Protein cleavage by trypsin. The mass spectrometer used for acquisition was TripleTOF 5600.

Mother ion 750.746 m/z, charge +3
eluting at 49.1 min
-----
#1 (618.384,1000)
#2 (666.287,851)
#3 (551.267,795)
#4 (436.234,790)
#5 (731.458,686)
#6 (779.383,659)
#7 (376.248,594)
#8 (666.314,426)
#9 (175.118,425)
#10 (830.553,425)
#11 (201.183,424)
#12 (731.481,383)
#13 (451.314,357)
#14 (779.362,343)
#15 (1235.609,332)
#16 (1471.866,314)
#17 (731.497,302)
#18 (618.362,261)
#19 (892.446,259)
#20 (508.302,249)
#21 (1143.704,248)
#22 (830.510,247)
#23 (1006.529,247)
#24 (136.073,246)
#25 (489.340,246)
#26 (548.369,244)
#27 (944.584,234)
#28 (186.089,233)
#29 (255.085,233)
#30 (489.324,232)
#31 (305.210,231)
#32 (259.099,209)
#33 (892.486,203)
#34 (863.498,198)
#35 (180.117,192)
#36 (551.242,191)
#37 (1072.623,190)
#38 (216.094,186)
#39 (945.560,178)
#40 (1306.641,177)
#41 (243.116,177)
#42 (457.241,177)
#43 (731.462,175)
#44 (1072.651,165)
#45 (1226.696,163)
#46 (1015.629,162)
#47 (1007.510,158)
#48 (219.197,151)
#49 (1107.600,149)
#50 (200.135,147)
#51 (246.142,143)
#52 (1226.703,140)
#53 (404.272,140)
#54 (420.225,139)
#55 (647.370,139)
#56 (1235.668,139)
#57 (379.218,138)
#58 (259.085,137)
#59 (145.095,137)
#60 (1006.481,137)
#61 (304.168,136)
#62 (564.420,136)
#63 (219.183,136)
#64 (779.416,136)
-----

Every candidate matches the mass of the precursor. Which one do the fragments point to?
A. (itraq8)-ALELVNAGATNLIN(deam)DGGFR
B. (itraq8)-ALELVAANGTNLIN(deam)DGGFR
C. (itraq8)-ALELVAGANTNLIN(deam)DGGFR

Answer: A

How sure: very strong
Fragment assignments: 175.118: y1 | 186.089: internal NA | 376.248: b1 | 436.234: y4 | 489.340: b2 | 551.267: y5 | 618.384: b3 | 666.287: y6 | 731.462: b4 | 779.362: y7 | 892.446: y8 | 944.584: b6 | 1006.481: y9 | 1015.629: b7 | 1072.623: b8 | 1226.703: b10-H2O | 1235.609: y12 | 1306.641: y13 | 1471.866: b12